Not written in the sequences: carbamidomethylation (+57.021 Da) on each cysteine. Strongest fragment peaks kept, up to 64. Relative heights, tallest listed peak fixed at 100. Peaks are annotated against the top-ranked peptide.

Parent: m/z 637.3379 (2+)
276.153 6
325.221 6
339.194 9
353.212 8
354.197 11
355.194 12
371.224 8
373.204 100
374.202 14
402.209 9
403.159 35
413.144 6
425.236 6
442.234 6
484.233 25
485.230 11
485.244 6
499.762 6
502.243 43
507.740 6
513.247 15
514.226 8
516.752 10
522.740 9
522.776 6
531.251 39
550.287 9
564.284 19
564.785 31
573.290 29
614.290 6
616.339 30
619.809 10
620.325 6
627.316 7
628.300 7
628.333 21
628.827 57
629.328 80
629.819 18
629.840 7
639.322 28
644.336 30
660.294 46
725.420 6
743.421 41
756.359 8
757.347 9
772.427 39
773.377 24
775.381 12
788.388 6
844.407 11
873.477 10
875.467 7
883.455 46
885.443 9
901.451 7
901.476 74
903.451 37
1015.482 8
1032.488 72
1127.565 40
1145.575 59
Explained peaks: y3 373.204, p-NH3++ M+1 629.328, b7 901.476, y8 1032.488, y9 1145.575, p-NH3++ 628.827, b7-H2O 883.455, y4 502.243, y6 743.421, b9 1127.565, b4 531.251, b6 772.427, y7 903.451, int. LEC 403.159, y9-NH3++ 564.785, b5 644.336, a5 616.339, y9++ 573.290, y4-H2O 484.233, p-H2O++ 628.333, b9++ 564.284, b4-H2O 513.247, y3-H2O 355.194, b3-NH3 354.197, y8++ 516.752, a7 873.477, int. CLK 402.209, y7-H2O 885.443, b3 371.224, b3-H2O 353.212, b4-NH3 514.226, b5-NH3 627.316, y8-H2O++ 507.740, y2 276.153, b8++ 499.762, y6-H2O 725.420, b7-H2O++ 442.234
Possible sequences:
1) KLECLKEPEK | almost certain
Modifications: only the fixed ones
Error: -10.6 ppm
Matched intensity: 78%
Bond coverage: 9 of 9
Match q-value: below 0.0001
Measured neutral mass: 1272.661 Da
Stretches of unproven order: none

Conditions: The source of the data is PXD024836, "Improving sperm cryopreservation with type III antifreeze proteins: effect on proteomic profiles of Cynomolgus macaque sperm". The digesting enzyme was trypsin. The peptides were measured on timsTOF Pro.